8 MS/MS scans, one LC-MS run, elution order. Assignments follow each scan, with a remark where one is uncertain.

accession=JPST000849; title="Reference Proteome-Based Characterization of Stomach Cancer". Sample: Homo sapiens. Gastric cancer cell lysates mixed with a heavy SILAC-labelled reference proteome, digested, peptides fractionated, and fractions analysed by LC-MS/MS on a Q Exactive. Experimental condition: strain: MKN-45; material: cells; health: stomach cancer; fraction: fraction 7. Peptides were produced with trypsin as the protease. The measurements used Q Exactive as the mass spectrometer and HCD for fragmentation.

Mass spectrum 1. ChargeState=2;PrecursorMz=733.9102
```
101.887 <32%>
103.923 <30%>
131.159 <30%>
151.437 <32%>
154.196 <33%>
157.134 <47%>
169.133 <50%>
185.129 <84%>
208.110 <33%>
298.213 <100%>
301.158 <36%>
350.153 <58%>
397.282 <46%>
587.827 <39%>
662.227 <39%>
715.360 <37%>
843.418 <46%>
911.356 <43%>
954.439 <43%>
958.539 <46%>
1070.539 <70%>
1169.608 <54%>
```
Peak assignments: {"y(7)": 715.360, "y(8)": 843.418, "y(10)": 1070.539, "y(11)": 1169.608, "b(2)": 185.129, "b(3)": 298.213, "b(4)": 397.282, "y(9)-NH3": 954.439, "a(2)": 157.134}
Proposed peptide: ALIVVQQGM[Oxidation]TPSAK[Label:13C(6)15N(2)]
Estimated confidence: 90%
Close rivals: nothing close
Molecular formula: C57[13C]6H111N15[15N]2O20S

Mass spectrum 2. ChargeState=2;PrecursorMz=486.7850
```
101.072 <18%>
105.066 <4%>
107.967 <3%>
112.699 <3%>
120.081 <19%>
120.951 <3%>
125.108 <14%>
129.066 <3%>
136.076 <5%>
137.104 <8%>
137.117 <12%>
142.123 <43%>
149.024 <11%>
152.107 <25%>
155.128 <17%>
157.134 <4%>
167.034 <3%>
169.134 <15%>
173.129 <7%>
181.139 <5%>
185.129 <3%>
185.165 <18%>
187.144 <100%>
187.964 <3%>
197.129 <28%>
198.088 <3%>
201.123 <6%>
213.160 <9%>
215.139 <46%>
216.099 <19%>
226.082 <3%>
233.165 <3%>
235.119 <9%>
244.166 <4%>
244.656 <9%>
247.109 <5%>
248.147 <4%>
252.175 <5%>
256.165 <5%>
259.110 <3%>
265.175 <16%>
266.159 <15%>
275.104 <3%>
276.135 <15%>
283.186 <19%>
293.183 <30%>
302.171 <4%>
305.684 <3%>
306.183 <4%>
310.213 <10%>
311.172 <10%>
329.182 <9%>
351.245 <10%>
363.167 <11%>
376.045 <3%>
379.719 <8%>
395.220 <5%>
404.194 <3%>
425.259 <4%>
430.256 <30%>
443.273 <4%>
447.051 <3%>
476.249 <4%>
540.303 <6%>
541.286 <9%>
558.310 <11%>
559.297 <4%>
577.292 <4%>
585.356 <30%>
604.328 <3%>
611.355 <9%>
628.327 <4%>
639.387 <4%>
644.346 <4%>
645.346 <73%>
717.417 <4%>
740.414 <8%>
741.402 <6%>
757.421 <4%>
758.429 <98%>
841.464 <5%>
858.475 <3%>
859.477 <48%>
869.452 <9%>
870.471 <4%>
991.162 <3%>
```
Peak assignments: {"y(1)": 155.128, "y(2)": 283.186, "y(3)": 430.256, "y(4)": 558.310, "y(5)": 645.346, "y(6)": 758.429, "y(6)++": 379.719, "y(7)": 859.477, "b(2)": 215.139, "y(1)-H2O": 137.117, "y(2)-H2O": 265.175, "y(2)-NH3": 266.159, "y(4)-H2O": 540.303, "y(4)-NH3": 541.286, "y(6)-H2O": 740.414, "y(6)-NH3": 741.402, "y(7)-H2O": 841.464, "b(2)-H2O": 197.129, "b(3)-H2O": 310.213, "a(2)": 187.144, "int. LS-CO": 173.129, "int. SQ-H2O": 198.088, "int. LS": 201.123, "int. SQ": 216.099, "int. QF": 276.135, "int. TLS": 302.171, "int. LSQ-H2O": 311.172, "int. LSQ": 329.182, "int. SQF": 363.167, "int. QFQ": 404.194, "int. LSQF": 476.249, "immonium Q": 101.072, "immonium F": 120.081}
Proposed peptide: LTLSQFQK[Label:13C(6)15N(2)]
Estimated confidence: 99%
Close rivals: nothing close
Molecular formula: C38[13C]6H73N9[15N]2O13

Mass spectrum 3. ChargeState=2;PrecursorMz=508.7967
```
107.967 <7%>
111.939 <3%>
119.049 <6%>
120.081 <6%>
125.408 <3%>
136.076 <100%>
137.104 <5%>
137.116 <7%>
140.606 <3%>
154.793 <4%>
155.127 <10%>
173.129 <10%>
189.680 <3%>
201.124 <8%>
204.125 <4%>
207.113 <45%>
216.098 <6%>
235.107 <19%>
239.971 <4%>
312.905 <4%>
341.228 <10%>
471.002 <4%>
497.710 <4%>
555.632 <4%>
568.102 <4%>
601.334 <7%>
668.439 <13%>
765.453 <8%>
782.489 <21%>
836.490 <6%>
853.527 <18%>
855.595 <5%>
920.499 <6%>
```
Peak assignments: {"y(1)": 155.127, "y(3)": 341.228, "y(6)": 668.439, "y(7)": 782.489, "y(8)": 853.527, "b(2)": 235.107, "y(1)-H2O": 137.116, "y(7)-NH3": 765.453, "y(8)-NH3": 836.490, "a(2)": 207.113, "int. LS-CO": 173.129, "int. LS": 201.124, "int. NT": 216.098, "immonium Y": 136.076}
Proposed peptide: YANTLLSVK[Label:13C(6)15N(2)]
Estimated confidence: 99%
Close rivals: nothing close
Molecular formula: C40[13C]6H77N9[15N]2O14

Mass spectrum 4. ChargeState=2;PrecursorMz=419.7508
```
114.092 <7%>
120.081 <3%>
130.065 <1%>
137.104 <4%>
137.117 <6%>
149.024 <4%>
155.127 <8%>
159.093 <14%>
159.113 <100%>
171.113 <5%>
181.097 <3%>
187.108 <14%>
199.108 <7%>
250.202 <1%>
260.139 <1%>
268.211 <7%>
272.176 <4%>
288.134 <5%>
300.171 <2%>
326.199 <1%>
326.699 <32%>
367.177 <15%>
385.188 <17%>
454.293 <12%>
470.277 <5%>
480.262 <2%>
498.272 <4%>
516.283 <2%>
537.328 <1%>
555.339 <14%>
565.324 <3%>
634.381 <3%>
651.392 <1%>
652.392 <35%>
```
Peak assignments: {"y(1)": 155.127, "y(2)": 268.211, "y(3)": 454.293, "y(4)": 555.339, "y(5)": 652.392, "y(5)++": 326.699, "b(2)": 187.108, "y(1)-H2O": 137.117, "y(2)-H2O": 250.202, "y(4)-H2O": 537.328, "y(5)-H2O": 634.381, "a(2)": 159.113, "int. PT-CO": 171.113, "int. PT-H2O": 181.097, "int. PT": 199.108, "int. TW-CO": 260.139, "int. WL-CO": 272.176, "int. TW": 288.134, "int. WL": 300.171, "int. PTW-H2O": 367.177, "int. PTW": 385.188, "int. PTWL": 498.272, "immonium W": 159.093}
Proposed peptide: SVPTWLK[Label:13C(6)15N(2)]
Estimated confidence: 99%
Close rivals: nothing close
Molecular formula: C34[13C]6H63N7[15N]2O10

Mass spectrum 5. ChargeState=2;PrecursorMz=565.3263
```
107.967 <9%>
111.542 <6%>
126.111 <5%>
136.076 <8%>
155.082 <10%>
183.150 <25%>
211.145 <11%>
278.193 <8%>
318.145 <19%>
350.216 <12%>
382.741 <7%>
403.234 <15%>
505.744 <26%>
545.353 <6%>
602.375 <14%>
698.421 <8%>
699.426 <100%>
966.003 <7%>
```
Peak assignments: {"y(2)": 278.193, "y(5)": 545.353, "y(6)": 602.375, "y(7)": 699.426, "y(7)++": 350.216, "b(3)": 318.145, "int. GP": 155.082, "int. PL-CO": 183.150, "int. PL": 211.145, "immonium Y": 136.076}
Proposed peptide: YGPLPGPAVPR[Label:13C(6)]
Estimated confidence: 99%
Close rivals: nothing close
Molecular formula: C47[13C]6H82N14O13

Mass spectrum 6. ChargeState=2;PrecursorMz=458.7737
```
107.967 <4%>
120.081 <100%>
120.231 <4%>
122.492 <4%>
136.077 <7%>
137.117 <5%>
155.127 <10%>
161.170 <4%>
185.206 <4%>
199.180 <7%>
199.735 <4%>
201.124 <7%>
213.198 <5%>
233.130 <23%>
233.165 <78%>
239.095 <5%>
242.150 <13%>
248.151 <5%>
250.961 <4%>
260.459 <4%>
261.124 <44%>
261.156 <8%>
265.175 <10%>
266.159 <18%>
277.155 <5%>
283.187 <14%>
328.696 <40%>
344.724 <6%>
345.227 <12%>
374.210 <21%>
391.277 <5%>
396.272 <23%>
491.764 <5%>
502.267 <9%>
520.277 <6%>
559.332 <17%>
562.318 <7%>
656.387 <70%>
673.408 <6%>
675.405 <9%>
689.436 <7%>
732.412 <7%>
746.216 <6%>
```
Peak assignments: {"y(1)": 155.127, "y(2)": 283.187, "y(3)": 396.272, "y(4)": 559.332, "y(5)": 656.387, "y(5)++": 328.696, "b(2)": 261.156, "y(1)-H2O": 137.117, "y(2)-H2O": 265.175, "y(2)-NH3": 266.159, "a(2)": 233.165, "int. PY-CO": 233.130, "int. IQ": 242.150, "int. PY": 261.124, "int. YI": 277.155, "int. PYI": 374.210, "int. PYIQ": 502.267, "immonium F": 120.081, "immonium Y": 136.077}
Proposed peptide: LFPYIQK[Label:13C(6)15N(2)]
Estimated confidence: 99%
Close rivals: nothing close
Molecular formula: C40[13C]6H69N7[15N]2O10

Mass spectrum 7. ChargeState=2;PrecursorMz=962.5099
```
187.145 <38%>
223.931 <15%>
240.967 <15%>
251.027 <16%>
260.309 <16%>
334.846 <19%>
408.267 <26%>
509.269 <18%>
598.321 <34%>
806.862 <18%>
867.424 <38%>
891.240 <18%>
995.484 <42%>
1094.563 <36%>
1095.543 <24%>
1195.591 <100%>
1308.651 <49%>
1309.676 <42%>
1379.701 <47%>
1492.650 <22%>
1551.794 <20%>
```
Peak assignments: {"y(3)": 408.267, "y(7)": 867.424, "y(8)": 995.484, "y(9)": 1094.563, "y(10)": 1195.591, "y(12)": 1379.701, "y(14)": 1551.794, "b(7)-H2O": 598.321, "a(2)": 187.145}
Proposed peptide: TLTGTAALTVQSQEDNLR[Label:13C(6)]
Estimated confidence: 90%
Close rivals: nothing close
Molecular formula: C73[13C]6H136N24O31

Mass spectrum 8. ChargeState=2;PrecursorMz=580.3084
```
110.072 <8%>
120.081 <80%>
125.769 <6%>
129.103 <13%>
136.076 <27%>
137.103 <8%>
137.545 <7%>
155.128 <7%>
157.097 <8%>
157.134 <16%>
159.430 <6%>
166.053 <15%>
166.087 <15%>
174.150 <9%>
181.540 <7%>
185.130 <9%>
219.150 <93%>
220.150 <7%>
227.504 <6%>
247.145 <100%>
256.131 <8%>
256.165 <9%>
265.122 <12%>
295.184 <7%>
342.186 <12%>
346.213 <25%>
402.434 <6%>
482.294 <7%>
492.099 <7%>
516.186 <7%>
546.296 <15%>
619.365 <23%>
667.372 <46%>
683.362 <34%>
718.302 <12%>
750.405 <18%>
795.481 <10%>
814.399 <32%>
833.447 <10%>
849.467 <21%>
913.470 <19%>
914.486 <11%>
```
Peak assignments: {"y(1)": 155.128, "y(6)": 683.362, "y(6)++": 342.186, "y(7)": 814.399, "y(8)": 913.470, "b(2)": 247.145, "b(3)": 346.213, "y(6)-CH4SO": 619.365, "y(7)-CH4SO": 750.405, "a(2)": 219.150, "immonium F": 120.081}
Proposed peptide: VFVMPNGM[Oxidation]LK[Label:13C(6)15N(2)]
Estimated confidence: 35%
Close rivals: VFVM[Oxidation]PNGMLK[Label:13C(6)15N(2)], probability 5%; none of these, probability 60%
Same sequence; the site is what is uncertain.